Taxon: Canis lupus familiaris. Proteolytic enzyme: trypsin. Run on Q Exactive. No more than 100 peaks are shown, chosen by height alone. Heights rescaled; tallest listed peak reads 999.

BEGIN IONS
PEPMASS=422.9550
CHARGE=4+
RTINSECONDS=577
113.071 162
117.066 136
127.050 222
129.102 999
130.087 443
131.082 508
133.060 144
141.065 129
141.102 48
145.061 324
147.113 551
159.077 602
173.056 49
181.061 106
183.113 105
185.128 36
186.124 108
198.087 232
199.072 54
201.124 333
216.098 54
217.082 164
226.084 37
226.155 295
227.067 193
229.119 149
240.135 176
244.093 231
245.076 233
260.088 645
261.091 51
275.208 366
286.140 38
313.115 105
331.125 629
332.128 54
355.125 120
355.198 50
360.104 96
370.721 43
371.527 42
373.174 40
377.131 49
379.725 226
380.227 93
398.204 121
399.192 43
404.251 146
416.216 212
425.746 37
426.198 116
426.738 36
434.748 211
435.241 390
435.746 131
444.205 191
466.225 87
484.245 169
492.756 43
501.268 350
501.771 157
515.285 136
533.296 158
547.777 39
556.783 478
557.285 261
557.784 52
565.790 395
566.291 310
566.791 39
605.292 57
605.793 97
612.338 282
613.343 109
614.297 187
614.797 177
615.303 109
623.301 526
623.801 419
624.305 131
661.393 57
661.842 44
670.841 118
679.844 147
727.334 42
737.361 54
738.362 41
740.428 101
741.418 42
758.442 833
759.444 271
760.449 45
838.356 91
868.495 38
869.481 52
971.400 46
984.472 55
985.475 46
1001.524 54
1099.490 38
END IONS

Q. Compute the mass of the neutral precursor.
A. The value is 1687.791 Da, the product of (m/z − 1.00728) and 4.

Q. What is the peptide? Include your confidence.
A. ASGDLDEDQPKEEKK (prob. 99%)

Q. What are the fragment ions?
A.
* 117.07 = internal-SG-CO
* 127.05 = internal-SG-H2O
* 129.10 = y1-H2O
* 130.09 = y1-NH3
* 131.08 = a2
* 141.07 = b2-H2O
* 145.06 = internal-SG
* 147.11 = y1
* 159.08 = b2
* 173.06 = internal-GD
* 198.09 = b3-H2O
* 201.12 = internal-DL-CO
* 216.10 = b3
* 217.08 = internal-DE-CO
* 226.16 = internal-PK
* 227.07 = internal-DE-H2O
* 229.12 = internal-DL
* 244.09 = internal-DQ
* 245.08 = internal-DE
* 260.09 = internal-SGD
* 261.09 = internal-SGD M+1
* 275.21 = y2
* 286.14 = internal-GDL
* 313.12 = b4-H2O
* 331.13 = b4
* 332.13 = b4 M+1
* 355.20 = internal-PKE
* 360.10 = internal-DED
* 370.72 = y6-H2O++
* 373.17 = internal-SGDL
* 379.73 = y6++
* 380.23 = y6++ M+1
* 404.25 = y3
* 416.22 = a5
* 426.20 = b5-H2O
* 434.75 = y7-H2O++
* 435.24 = y7-NH3++
* 435.75 = y7-NH3++ M+1
* 444.21 = b5
* 492.76 = y8-NH3++
* 501.27 = y8++
* 501.77 = y8++ M+1
* 515.29 = y4-H2O
* 533.30 = y4
* 556.78 = y9-H2O++
* 557.29 = y9-H2O++ M+1
* 557.78 = y9-H2O++ M+2
* 565.79 = y9++
* 566.29 = y9++ M+1
* 566.79 = y9++ M+2
* 612.34 = internal-PKEEK
* 613.34 = internal-PKEEK M+1
* 614.30 = y10-H2O++
* 614.80 = y10-H2O++ M+1
* 615.30 = y10-H2O++ M+2
* 623.30 = y10++
* 623.80 = y10++ M+1
* 624.31 = y10++ M+2
* 661.39 = y5
* 670.84 = y11-H2O++
* 679.84 = y11++
* 737.36 = y12++
* 740.43 = y6-H2O
* 741.42 = y6-NH3
* 758.44 = y6
* 759.44 = y6 M+1
* 760.45 = y6 M+2
* 868.50 = y7-H2O
* 869.48 = y7-NH3
* 1001.52 = y8

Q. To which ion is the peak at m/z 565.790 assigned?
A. m/z 565.790 is identified as y9++, representing the last 9 residues (EDQPKEEKK), charge 2+.